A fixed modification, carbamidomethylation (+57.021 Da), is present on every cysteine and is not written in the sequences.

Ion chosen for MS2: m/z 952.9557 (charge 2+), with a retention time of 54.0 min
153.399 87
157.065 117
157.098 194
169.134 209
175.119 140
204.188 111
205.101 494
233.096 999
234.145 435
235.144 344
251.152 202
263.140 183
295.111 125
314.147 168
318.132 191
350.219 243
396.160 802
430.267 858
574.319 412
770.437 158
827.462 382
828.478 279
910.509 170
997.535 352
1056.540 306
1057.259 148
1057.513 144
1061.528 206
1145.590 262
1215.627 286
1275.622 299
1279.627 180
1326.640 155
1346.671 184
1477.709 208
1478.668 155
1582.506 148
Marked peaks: int. VG = 157.10, a2 = 205.10, b2 = 233.10, y2 = 234.15, int. YV-CO = 235.14, int. YV = 263.14, int. MY = 295.11, b3 = 396.16, y4 = 430.27, y6 = 574.32, y8 = 770.44, y9 = 827.46, y11-CH4SO = 997.54, y11 = 1061.53, y13 = 1279.63, y14-CH4SO = 1346.67
Ranked matches:
* TMYVMAFSM[Oxidation]GPVGSPVSK - confident
PTMs: oxidation on M9 | Elemental formula: C84H133N19O25S3 | Mass error: +4.5 ppm | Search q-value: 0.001 | Order not fixed by the main ion series: T1-M2, V4-M5, A6-F7, S8-M9, P11-V12, G13-S14, P15-V16, S17-K18

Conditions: Digested with trypsin. Analysis was carried out on Orbitrap Fusion Lumos.